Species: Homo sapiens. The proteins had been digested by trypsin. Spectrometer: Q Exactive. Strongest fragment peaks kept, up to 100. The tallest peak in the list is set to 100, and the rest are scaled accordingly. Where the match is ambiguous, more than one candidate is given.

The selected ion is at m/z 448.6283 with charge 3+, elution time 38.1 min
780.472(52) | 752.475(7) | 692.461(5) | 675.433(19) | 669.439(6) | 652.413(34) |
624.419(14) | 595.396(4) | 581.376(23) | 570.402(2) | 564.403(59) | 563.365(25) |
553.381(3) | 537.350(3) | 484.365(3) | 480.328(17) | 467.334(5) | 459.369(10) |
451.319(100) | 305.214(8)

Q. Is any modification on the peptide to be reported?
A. Yes; a TMTpro tag on K9.

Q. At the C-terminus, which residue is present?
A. Lysine, written K.

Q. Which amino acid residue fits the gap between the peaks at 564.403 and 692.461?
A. The difference is 128.058, which corresponds to glutamine (Q), residue mass 128.059.

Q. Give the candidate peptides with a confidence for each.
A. LRPITAQLK[TMTpro] (confidence 99%)

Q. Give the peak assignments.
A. 451.319 y(1), 564.403 y(2), 780.472 b(7), 652.413 b(6), 563.365 b(5)-H2O, 581.376 b(5), 675.433 y(3)-NH3, 480.328 b(4), 624.419 a(6), 305.214 cleaved tag, 752.475 a(7), 692.461 y(3), 553.381 a(5)

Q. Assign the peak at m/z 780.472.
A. The peak at m/z 780.472 comes from b(7), that is, the first 7 residues (LRPITAQ), charge 1+.

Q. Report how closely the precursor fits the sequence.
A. Taking 448.6280 as the calculated m/z, the error equals +0.7 ppm.